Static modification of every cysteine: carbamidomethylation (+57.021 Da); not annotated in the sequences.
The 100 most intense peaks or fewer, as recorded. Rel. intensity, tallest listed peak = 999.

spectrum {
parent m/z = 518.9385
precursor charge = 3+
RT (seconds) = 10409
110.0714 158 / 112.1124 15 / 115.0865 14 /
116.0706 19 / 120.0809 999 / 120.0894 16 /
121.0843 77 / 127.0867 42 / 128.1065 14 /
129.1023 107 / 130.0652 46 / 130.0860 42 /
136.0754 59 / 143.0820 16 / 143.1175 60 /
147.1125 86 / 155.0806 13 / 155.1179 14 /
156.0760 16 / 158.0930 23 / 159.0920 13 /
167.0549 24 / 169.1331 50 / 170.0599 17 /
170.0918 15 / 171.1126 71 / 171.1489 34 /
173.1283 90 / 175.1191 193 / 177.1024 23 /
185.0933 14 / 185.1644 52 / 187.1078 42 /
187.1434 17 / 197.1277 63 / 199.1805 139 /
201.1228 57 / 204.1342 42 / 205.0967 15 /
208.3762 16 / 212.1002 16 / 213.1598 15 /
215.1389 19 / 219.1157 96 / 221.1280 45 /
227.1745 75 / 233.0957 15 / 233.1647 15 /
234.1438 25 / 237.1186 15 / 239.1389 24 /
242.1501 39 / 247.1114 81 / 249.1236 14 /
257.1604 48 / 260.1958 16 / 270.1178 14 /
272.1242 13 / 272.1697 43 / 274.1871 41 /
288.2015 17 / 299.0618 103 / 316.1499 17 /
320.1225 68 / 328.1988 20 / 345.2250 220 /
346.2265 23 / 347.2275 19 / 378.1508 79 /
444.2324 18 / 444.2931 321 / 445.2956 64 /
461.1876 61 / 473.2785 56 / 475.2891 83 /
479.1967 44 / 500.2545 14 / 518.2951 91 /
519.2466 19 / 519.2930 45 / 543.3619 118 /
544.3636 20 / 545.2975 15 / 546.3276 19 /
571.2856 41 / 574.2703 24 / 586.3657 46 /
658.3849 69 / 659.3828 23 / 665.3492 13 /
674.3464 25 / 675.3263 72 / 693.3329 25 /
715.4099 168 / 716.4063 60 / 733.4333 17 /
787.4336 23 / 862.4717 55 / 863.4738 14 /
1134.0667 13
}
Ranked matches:
1. M[Oxidation]VMTLTFGDVVAVR - high, 95%
Mods: oxidation on M1
Molecular formula: C68H115N17O20S2
Theoretical neutral mass: 1553.7946 Da
Cleavages seen: 11 of 13
Order not fixed by the main ion series: M1-V2, L5-T6
Fragment annotation:
Imm-F: 120.0809
y4: 444.2931
y3: 345.2250
y1: 175.1191
y7: 715.4099
y5: 543.3619
a2: 219.1157
b2: 247.1114
b3: 378.1508
Imm-F iso1: 121.0843
b6-H2O: 675.3263
int VA: 171.1126
y6: 658.3849
int FGD: 320.1225
y4 iso1: 445.2956
int TL-H2O: 197.1277
b4-H2O: 461.1876
int VA-CO: 143.1175
y8: 862.4717
y2-NH3: 257.1604
int TF-CO: 221.1280
b4: 479.1967
y2: 274.1871
b6: 693.3329
b5-H2O: 574.2703
y1-NH3: 158.0930
y3 iso1: 346.2265
int FG-CO: 177.1024
y6 iso1: 659.3828
y5 iso1: 544.3636
y3-NH3: 328.1988
int TL: 215.1389
int TL-CO: 187.1434
int MT: 233.0957
int FG: 205.0967
y8 iso1: 863.4738
int TF: 249.1236
int GDV: 272.1242

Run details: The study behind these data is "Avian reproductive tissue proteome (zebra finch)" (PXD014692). The origin of the sample is Taeniopygia guttata. Recorded for this sample: run type: fraction series; extract: RIPA buffer protein extract, SDS-PAGE in-gel tryptic digest. The peptides result from digestion with trypsin. Tandem mass spectra were obtained on Q Exactive by means of HCD fragmentation.